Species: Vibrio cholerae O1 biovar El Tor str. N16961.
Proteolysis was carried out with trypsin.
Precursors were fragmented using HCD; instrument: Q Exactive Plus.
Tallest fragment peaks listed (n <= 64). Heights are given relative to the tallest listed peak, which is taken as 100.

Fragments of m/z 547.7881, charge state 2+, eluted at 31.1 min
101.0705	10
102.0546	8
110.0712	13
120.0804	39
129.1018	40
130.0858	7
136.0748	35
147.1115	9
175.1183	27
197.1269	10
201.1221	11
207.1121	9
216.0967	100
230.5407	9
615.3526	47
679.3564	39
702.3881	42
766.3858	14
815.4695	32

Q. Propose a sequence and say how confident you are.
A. TNISPIFM(ox)R
Confidence: 99%
Runners-up: none close

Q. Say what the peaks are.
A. Imm-F = 120.0804, y1 = 175.1183, int IS = 201.1221, b2 = 216.0967, y5 = 679.3564, y6 = 766.3858

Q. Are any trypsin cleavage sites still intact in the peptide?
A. Zero missed sites.

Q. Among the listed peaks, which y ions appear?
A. y1, y5 and y6.